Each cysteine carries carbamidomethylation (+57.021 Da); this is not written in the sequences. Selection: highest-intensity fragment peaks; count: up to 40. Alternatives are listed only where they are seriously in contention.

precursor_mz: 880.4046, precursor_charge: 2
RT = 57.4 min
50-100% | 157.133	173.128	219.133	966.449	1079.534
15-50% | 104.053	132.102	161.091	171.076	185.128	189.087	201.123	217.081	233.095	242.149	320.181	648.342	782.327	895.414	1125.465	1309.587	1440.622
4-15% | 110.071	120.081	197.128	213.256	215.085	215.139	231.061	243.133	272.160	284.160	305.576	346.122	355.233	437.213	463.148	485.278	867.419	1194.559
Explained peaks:
132.10  y1 +I
219.13  y2 +S
320.18  y3 +T
185.13  b2 +AI
272.16  b3 +S
895.41  b8
966.45  b9 +A
1079.53  b10 +L
1194.56  b11 +N(deam)
1309.59  b12 +D
1440.62  b13 +M
201.12  y2-H2O
157.13  a2
867.42  a8
161.09  internal TS-CO
171.08  internal TS-H2O
189.09  internal TS
215.09  internal MT-H2O
215.14  internal EL-CO
217.08  internal SE
231.06  internal N(deam)D
233.10  internal MT
243.13  internal EL
346.12  internal SEE
437.21  internal LDHA
463.15  internal N(deam)DMT
104.05  M immonium
110.07  H immonium
Best match: AISEELDHALN(deam)DMTSI, probability 0.99
PTMs: deamidation on N11; Precursor error: -2.0 ppm; Explained intensity: 78%; Cleavages seen: 10 of 15; Species: Mus musculus; Precursor neutral mass: 1758.795 Da; Residues the ladder does not order: A1-I2, E4-H8

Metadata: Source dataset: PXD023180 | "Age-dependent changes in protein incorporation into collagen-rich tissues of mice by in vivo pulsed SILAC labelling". The biological source of the sample is Mus musculus. Recorded for this sample: treatment: pulsed SILAC heavy lysine diet. Proteolysis was carried out with trypsin. Fragment ions were generated by HCD.